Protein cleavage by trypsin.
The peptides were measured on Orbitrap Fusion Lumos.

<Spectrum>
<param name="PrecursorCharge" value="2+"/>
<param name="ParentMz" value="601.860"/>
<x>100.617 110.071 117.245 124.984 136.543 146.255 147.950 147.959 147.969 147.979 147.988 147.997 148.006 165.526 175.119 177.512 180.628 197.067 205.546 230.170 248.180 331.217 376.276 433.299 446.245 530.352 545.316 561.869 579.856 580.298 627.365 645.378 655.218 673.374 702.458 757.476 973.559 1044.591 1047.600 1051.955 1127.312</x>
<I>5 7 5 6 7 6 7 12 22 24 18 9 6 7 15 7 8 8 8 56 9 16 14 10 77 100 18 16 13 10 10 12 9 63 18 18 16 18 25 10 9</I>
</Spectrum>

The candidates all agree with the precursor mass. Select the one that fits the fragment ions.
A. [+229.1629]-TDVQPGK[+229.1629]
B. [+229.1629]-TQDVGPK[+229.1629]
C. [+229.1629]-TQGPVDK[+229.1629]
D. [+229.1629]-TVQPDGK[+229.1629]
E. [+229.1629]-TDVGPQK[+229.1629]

A ([+229.1629]-TDVQPGK[+229.1629]). Matched b and y ions: 8 for A, 4 for B, 2 for C, 4 for D and 5 for E.

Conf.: 98%
Identified fragments: 530.352 y3 | 446.245 b2 | 673.374 b4 | 230.170 intact tag | 757.476 y5 | 545.316 b3 | 331.217 b1 | 376.276 y1 | 645.378 a4 | 433.299 y2